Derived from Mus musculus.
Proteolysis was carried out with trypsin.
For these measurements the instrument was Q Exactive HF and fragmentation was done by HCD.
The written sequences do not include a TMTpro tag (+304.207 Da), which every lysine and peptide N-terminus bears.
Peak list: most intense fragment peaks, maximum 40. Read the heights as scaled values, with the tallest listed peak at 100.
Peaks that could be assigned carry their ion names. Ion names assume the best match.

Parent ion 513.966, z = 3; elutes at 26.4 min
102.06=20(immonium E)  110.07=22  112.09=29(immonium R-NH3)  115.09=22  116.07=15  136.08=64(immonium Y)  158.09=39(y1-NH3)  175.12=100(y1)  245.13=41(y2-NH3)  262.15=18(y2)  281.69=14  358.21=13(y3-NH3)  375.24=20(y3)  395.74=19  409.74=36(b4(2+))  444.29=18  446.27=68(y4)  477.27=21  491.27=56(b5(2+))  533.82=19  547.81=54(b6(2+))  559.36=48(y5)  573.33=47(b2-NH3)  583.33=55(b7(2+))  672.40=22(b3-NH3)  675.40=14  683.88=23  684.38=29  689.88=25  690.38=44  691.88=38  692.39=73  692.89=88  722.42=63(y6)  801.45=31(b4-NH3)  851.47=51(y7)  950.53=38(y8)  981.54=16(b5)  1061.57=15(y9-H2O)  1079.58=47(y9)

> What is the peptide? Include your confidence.
REVEYIALSR
Match confidence: 0.99